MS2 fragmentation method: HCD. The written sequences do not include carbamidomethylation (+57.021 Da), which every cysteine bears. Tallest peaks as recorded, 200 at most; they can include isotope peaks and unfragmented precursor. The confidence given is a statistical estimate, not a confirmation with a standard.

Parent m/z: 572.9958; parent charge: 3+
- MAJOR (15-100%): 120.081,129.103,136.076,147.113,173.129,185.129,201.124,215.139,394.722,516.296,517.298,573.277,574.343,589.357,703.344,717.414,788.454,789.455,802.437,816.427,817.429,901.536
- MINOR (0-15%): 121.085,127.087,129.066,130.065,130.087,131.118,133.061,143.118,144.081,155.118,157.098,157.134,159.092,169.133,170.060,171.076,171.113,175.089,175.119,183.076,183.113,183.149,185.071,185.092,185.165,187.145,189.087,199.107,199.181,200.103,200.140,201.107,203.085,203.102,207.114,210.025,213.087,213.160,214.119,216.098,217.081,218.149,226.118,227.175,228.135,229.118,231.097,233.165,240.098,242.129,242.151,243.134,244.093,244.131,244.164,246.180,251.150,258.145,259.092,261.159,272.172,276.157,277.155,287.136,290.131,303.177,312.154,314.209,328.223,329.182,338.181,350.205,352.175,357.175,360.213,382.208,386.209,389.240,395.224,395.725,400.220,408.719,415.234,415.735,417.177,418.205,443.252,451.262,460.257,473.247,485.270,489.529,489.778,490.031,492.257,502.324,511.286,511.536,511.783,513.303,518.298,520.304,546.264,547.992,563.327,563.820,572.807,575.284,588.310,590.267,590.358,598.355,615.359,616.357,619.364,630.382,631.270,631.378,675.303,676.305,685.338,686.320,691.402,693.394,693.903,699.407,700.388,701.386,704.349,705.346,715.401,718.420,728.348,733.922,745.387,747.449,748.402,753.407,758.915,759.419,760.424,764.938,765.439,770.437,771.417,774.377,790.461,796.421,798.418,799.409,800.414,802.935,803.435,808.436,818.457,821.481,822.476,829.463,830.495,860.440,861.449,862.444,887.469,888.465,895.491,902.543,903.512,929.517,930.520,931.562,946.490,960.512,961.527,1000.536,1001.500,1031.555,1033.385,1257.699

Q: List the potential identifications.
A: LSMKDQLIAQSLLEK 0.99

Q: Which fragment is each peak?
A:
ion	m/z
y1	147.113
y2	276.157
y3	389.240
y4	502.324
y5	589.357
y6	717.414
y7	788.454
y8	901.536
y11	1257.699
y13(2+)	758.915
y14(2+)	802.437
b2	201.124
b4	460.257
b5	575.284
b6	703.344
b6(2+)	352.175
b7	816.427
b7(2+)	408.719
b8	929.517
y1-H2O	129.103
y1-NH3	130.087
y2-H2O	258.145
y6-H2O	699.407
y6-NH3	700.388
y6-H2O(2+)	350.205
y7-H2O	770.437
y7-NH3	771.417
y10-NH3(2+)	563.327
b2-H2O	183.113
b6-H2O	685.338
b6-NH3	686.320
b7-H2O	798.418
b7-NH3	799.409
a2	173.129
int. IA-CO	157.134
int. IA	185.129
int. LI-CO	199.181
int. AQ	200.103
int. LE-CO	215.139
int. QS	216.098
int. LI	227.175
int. QL	242.151
int. LE	243.134
int. DQ	244.093
int. KD	244.131
int. AQS	287.136
int. SLL	314.209
int. QSL	329.182
int. DQL	357.175
int. IAQS	400.220
int. SLLE	443.252
int. KDQL	485.270
int. AQ 13C	201.107
y5 13C	590.358
y6-NH3 13C	701.386
b6 13C	704.349
b6 13C2	705.346
y6 13C	718.420
y13(2+) 13C	759.419
y7 13C	789.455
y7 13C2	790.461
b7-NH3 13C	800.414
y14(2+) 13C	802.935
y14(2+) 13C2	803.435
b7 13C	817.429
y8 13C	902.543
b8 13C	930.520

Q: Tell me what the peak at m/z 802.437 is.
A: The annotation at m/z 802.437 is y14(2+), which stands for the last 14 residues (SMKDQLIAQSLLEK), charge 2+.

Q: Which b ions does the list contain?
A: b2, b4, b5, b6, b7 and b8.